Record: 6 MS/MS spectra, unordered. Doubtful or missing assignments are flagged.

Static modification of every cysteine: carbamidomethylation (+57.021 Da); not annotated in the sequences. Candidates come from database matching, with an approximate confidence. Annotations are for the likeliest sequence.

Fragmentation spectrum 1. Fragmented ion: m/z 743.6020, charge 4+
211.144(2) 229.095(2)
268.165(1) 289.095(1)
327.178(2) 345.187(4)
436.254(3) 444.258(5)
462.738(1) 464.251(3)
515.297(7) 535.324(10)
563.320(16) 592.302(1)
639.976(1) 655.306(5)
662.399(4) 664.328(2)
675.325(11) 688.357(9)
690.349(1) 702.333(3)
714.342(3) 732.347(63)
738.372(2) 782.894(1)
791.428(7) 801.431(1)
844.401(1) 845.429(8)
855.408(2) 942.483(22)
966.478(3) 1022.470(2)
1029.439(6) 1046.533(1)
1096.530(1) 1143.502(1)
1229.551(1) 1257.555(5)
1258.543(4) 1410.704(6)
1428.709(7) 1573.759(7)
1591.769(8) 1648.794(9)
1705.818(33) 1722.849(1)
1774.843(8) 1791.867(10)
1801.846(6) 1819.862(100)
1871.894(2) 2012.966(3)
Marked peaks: -
Best candidate: unknown

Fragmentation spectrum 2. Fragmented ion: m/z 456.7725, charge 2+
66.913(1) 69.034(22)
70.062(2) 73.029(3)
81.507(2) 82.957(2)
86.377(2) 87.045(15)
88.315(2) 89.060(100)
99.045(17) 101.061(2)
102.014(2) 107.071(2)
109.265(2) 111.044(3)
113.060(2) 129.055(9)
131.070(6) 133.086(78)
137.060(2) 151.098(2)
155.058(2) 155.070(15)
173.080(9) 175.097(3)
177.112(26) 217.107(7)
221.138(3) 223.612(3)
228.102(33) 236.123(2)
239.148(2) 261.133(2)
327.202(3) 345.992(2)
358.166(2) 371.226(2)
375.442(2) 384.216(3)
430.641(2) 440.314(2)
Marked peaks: -
Best candidate: no peptide assigned

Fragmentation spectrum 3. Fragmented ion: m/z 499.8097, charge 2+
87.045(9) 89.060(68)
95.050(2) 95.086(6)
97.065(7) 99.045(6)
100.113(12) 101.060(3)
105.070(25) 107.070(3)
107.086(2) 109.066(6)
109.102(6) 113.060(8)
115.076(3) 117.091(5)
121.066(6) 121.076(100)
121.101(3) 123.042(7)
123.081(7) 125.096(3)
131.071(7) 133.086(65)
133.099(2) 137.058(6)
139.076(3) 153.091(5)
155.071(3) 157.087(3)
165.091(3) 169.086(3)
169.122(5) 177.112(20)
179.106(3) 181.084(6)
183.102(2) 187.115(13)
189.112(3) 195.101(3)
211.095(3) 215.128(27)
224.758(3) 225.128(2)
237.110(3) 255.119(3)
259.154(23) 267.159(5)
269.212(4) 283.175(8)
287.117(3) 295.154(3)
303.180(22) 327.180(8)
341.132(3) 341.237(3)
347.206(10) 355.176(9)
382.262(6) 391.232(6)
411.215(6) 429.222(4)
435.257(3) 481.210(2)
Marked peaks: -
Best candidate: no peptide assigned

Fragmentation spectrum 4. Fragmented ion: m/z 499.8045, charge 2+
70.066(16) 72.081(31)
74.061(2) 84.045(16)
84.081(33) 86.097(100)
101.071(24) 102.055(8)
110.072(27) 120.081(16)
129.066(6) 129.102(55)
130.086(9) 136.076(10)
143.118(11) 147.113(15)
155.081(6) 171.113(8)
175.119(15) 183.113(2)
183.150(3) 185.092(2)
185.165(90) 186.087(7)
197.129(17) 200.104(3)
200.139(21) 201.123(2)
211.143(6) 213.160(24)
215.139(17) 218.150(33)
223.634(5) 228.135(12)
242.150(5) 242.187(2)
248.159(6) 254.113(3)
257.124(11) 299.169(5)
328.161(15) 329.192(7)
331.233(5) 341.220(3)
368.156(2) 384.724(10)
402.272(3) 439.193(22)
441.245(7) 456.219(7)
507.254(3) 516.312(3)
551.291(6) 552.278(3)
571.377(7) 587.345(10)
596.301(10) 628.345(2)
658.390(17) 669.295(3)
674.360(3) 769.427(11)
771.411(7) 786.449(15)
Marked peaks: -
Best candidate: unknown

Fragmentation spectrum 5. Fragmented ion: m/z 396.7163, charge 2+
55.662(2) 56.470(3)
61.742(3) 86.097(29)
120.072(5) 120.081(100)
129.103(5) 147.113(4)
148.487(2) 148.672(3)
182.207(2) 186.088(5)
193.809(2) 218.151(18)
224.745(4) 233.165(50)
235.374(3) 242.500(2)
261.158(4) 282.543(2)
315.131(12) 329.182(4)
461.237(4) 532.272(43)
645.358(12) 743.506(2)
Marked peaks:
* 147.113 = y1
* 218.151 = y2
* 461.237 = y4
* 532.272 = y5
* 645.358 = y6
* 261.158 = b2
* 129.103 = y1-H2O
* 329.182 = y3-H2O
* 233.165 = a2
* 186.088 = int. AN
* 315.131 = int. ANE
* 86.097 = imm(L/I)
* 120.081 = imm(F)
Best candidate: FLANEAK
Reliability: highly likely
PTMs: none | Backbone bonds with an ion: 5 of 6

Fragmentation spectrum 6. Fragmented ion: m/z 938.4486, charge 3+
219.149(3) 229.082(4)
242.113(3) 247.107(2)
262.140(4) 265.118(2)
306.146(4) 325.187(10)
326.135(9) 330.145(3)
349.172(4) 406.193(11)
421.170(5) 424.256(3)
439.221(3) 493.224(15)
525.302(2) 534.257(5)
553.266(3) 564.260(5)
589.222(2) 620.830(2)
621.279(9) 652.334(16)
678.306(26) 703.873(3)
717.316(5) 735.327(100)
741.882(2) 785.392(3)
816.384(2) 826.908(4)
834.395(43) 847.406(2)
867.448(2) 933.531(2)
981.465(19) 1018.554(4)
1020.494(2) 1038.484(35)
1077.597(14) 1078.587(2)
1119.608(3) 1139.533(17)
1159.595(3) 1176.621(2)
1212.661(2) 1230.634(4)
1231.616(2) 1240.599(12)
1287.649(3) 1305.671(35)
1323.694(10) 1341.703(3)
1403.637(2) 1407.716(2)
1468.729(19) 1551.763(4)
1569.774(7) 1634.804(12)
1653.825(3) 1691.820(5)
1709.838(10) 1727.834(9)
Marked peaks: -
Best candidate: no peptide assigned

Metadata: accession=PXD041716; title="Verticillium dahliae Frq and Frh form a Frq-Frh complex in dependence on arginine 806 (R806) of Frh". Organism: Verticillium dahliae JR2. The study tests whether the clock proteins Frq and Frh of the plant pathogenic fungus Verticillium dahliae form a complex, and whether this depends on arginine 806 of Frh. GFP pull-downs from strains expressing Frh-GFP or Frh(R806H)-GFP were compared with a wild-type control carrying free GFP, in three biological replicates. Mycelia grown 2 days in simulated xylem medium in light; GFP-trap pull-down; chloroform-methanol extraction; trypsin digestion with RapiGest; StageTip cleanup; LC-MS/MS on Q Exactive HF (HCD); MaxQuant/Perseus label-free analysis. The digesting enzyme was trypsin. Source instrument: Q Exactive HF. The software merged each recognised isotope cluster into one peak at charge 1.